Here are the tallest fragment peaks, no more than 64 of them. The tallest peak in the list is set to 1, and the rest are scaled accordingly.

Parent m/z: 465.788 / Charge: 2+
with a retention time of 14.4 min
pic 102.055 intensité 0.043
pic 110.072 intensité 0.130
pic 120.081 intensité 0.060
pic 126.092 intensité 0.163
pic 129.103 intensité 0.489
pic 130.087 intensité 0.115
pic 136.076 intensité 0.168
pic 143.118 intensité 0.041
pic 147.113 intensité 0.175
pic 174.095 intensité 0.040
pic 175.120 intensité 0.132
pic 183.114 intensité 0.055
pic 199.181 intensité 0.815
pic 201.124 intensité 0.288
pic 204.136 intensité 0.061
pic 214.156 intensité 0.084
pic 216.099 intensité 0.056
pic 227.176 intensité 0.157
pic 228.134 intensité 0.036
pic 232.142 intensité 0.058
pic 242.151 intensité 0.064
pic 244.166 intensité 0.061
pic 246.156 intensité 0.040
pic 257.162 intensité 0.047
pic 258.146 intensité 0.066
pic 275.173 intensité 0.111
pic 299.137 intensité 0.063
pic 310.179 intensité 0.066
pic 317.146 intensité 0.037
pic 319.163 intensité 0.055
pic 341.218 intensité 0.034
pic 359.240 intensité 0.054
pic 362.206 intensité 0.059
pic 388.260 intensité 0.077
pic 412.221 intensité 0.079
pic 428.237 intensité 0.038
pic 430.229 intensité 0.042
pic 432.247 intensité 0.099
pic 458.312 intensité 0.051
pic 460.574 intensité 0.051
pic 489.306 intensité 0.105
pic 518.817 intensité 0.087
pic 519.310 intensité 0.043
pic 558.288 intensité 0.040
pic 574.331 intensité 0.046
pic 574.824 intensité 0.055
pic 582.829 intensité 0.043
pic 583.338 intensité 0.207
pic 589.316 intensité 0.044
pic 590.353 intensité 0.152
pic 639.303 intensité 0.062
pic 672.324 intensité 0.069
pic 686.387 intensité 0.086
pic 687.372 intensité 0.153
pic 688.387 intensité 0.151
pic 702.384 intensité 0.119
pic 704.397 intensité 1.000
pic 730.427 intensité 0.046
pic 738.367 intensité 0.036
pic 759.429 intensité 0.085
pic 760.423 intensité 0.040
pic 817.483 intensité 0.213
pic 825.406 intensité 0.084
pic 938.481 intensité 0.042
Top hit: LINTTLQK
Confidence: 50%
Alternative assignments: IINTTLQK (confidence 50%)
I/L variants: identical fragment masses.
Precursor neutral mass: 929.561 Da
Peak labels (first sequence): 129.103: y1-H2O, 130.087: y1-NH3, 147.113: y1, 199.181: a2, 214.156: LQ-CO internal, 216.099: NT internal, 227.176: b2, 228.134: IN internal, 242.151: LQ internal, 257.162: y2-H2O, 258.146: y2-NH3, 275.173: y2, 299.137: NTT-H2O internal, 317.146: NTT internal, 341.218: b3, 388.260: y3, 430.229: INTT internal, 489.306: y4, 590.353: y5, 686.387: y6-H2O, 687.372: y6-NH3, 704.397: y6, 817.483: y7

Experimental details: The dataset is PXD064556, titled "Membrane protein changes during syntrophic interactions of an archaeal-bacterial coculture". Species listed for the study: Nitratidesulfovibrio vulgaris str. Hildenborough and Methanococcus maripaludis S2. Sample details: material: whole cells; medium: CCMA medium, anaerobic, 37 °C; time: stationary phase. Enzyme used for proteolysis: trypsin. Mass spectrometer: Orbitrap Exploris 480. Fragmentation method: HCD.